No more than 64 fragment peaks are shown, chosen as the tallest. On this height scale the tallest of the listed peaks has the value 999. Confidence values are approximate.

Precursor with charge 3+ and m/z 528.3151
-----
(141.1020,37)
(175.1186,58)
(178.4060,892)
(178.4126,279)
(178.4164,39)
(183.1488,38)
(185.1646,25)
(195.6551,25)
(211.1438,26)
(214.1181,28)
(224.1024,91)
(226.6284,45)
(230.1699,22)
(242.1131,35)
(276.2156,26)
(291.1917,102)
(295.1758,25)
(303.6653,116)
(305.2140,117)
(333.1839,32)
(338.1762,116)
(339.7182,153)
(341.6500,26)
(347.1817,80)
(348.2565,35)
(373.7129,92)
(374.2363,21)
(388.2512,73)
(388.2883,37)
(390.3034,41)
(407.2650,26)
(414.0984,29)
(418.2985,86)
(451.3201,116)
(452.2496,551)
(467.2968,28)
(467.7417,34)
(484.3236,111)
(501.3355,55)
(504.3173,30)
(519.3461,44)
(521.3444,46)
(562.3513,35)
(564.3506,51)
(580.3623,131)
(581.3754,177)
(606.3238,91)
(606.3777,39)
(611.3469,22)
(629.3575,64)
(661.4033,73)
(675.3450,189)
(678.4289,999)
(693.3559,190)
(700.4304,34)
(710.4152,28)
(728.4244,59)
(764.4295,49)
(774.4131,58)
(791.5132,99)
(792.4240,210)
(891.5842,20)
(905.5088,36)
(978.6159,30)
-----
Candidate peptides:
#1 [TMTpro]-M[Oxidation]PGSVIPPPLVR (confident, 99%)
Error: -0.2 ppm
Share of listed intensity explained: 56%
Source protein: Transcriptional repressor p66-alpha (GATAD2A, Q86YP4)
Location: 214-225
Species: Homo sapiens
Residues the ladder does not order: P2-G3, P9-V11
Fragment annotation:
y1 175.12
int. IP-CO 183.15
int. IP 211.14
int. PGS-H2O 224.10
int. PGS 242.11
y5++ 291.19
cleaved tag 305.21
y6++ 339.72
int. VIPP 407.27
b1 452.25
y4-NH3 467.30
y4 484.32
int. PPPLV 504.32
y5-NH3 564.35
y5 581.38
b3 606.32
b4-CH4SO 629.36
y6-NH3 661.40
b4-H2O 675.35
y6 678.43
b4 693.36
b5-CH4SO 728.42
a5 764.43
b5-H2O 774.41
y7 791.51
b5 792.42
b6 905.51

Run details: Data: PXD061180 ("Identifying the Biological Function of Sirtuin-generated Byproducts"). Origin (species): Homo sapiens. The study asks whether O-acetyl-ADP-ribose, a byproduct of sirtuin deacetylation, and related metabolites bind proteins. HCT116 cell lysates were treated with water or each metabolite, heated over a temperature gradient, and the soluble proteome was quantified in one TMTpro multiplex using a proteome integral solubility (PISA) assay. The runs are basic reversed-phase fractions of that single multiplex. Conditions of this sample: strain: HCT116; material: cell lysate; extract: soluble fraction after 48-58 °C heat gradient; multiplexed treatments: water control, O-acetyl-ADP-ribose, ADP-ribose, nicotinamide, NAD, AMP (1 mM each). Peptides were produced with trypsin as the protease. The spectra come from Orbitrap Fusion Lumos, and fragmentation was by HCD.